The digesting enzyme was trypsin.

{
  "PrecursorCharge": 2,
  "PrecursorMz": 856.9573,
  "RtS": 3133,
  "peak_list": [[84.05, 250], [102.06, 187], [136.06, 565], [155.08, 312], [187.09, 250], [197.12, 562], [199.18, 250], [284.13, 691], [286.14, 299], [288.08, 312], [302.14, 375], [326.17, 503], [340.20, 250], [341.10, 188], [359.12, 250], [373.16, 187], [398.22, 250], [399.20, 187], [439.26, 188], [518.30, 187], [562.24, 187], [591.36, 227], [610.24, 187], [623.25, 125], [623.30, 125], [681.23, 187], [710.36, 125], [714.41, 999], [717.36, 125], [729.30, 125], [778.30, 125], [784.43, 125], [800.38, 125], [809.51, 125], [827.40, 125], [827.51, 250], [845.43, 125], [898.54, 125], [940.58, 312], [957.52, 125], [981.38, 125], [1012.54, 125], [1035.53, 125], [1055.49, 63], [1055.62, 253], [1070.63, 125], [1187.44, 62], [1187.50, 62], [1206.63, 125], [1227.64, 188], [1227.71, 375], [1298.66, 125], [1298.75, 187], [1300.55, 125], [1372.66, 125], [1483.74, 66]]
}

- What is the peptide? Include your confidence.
  ATELAGDDLIPVEITR
Estimated probability: 99%

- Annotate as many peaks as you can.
  518.30 y4; 714.41 y6; 827.51 y7; 940.58 y8; 1055.62 y9; 1227.64 y11; 1298.66 y12; 302.14 b3; 809.51 y7-H2O; 155.08 b2-H2O; 284.13 b3-H2O; 288.08 internal GDD; 326.17 internal PVE; 359.12 internal AGDD; 84.05 imm E-H2O; 102.06 imm E

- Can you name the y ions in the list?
  y4, y6, y7, y8, y9, y11 and y12.

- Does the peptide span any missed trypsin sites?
  The peptide contains none.

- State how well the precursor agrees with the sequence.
  By calculation the m/z is 856.9569, which means an error of +0.5 ppm.